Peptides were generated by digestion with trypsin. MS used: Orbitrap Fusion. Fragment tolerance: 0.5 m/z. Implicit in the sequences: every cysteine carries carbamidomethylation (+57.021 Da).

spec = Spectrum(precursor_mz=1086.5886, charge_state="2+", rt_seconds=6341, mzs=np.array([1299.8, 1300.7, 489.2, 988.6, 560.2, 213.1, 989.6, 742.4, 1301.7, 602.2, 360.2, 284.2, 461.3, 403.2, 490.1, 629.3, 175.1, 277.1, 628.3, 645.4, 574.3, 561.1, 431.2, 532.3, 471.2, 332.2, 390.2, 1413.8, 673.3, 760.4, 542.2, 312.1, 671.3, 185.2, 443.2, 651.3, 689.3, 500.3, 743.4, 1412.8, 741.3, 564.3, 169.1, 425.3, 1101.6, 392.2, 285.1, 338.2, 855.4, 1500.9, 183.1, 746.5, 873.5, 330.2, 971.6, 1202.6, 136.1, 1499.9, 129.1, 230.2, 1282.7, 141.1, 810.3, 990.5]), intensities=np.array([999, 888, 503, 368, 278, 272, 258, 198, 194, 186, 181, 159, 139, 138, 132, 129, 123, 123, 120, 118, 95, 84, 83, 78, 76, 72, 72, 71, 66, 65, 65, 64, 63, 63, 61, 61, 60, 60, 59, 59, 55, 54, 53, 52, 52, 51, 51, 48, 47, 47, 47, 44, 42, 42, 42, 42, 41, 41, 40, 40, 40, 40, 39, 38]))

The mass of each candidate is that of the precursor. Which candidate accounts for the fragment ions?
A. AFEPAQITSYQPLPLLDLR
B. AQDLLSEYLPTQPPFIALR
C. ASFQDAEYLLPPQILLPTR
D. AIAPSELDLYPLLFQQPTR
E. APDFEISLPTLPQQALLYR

E (APDFEISLPTLPQQALLYR).

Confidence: 99%
Annotation:
Y immonium	136.1
a(2)	141.1
b(2)	169.1
y(1)	175.1
b(3)	284.2
y(2)	338.2
a(4)	403.2
b(4)	431.2
a(5)	532.3
b(5)-H2O	542.2
b(5)	560.2
b(5) M+1	561.1
y(4)	564.3
y(10)++	602.2
a(6)	645.4
b(6)	673.3
b(7)-H2O	742.4
b(7)-H2O M+1	743.4
y(6)-NH3	746.5
b(7)	760.4
b(8)-H2O	855.4
y(8)-NH3	971.6
y(8)	988.6
y(8) M+1	989.6
y(9)	1101.6
y(10)	1202.6
y(11)-NH3	1282.7
y(11)	1299.8
y(11) M+1	1300.7
y(12)	1412.8
y(13)	1499.9
y(13) M+1	1500.9